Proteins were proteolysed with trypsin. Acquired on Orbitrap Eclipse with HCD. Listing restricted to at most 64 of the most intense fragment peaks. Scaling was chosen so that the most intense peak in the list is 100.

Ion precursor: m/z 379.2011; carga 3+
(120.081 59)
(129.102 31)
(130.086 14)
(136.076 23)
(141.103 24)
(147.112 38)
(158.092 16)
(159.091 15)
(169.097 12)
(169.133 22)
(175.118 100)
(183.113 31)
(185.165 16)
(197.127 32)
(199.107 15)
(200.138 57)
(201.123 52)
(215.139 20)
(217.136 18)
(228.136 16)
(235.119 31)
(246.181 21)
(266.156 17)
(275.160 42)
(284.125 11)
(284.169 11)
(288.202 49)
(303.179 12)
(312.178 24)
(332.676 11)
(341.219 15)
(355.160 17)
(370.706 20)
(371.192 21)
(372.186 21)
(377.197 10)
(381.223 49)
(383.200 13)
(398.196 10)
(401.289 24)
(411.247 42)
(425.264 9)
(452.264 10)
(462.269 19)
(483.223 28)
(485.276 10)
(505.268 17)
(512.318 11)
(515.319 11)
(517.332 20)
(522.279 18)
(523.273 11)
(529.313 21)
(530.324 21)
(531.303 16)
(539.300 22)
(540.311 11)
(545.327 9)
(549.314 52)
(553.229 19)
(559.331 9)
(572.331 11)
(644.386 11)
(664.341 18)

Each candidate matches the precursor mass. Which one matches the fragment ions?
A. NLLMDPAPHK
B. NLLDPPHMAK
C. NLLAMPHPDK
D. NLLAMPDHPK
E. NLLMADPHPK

Candidate A.

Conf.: confident
Peak assignments: 129.10 [y1-H2O+] | 130.09 [y1-NH3+] | 147.11 [y1+] | 200.14 [a2+] | 228.14 [b2+] | 275.16 [y5++] | 284.13 [int DPA] | 284.17 [y2+] | 332.68 [y6++] | 341.22 [b3+] | 381.22 [y3+] | 398.20 [y7++] | 452.26 [y4+] | 549.31 [y5+] | 664.34 [y6+]